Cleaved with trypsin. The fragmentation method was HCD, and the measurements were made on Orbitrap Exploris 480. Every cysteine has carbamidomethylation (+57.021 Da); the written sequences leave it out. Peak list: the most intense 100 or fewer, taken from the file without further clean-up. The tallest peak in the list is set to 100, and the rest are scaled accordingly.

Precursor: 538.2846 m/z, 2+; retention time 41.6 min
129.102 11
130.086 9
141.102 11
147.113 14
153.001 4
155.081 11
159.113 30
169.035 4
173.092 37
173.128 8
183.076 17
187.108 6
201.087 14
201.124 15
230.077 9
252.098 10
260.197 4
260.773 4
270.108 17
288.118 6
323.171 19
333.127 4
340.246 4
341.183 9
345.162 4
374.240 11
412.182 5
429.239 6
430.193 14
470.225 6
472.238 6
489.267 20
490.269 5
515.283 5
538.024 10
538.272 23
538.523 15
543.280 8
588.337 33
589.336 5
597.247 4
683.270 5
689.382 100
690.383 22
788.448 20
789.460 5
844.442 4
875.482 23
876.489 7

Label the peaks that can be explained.
y1-H2O+ at 129.102, y1-NH3+ at 130.086, y1+ at 147.113, int SV-CO at 159.113, a2+ at 173.092, int VT-CO at 173.128, b2-H2O+ at 183.076, int SV at 187.108, b2+ at 201.087, int VT at 201.124, int DN at 230.077, y2+ at 260.197, b3-H2O+ at 270.108, b3+ at 288.118, y3+ at 374.240, y8-H2O++ at 429.239, int TVDN at 430.193, b5-H2O+ at 470.225, y4-NH3+ at 472.238, y4+ at 489.267, y4+ M+1 at 490.269, y5+ at 588.337, y5+ M+1 at 589.336, y6+ at 689.382, y6+ M+1 at 690.383, y7+ at 788.448, y8+ at 875.482, y8+ M+1 at 876.489

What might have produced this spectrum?
  EASVTVDNIK: 99%

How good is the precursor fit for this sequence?
A theoretical m/z of 538.2851 puts the error at -1.0 ppm.

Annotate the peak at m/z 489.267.
The peak at m/z 489.267 is the ion y4+, which here means the last 4 residues (DNIK), charge 1+.

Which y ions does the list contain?
y1, y2, y3, y4, y5, y6, y7 and y8.

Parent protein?
Parafibromin (LOC113492611, A0A7E5VCE0), residues 159 to 168.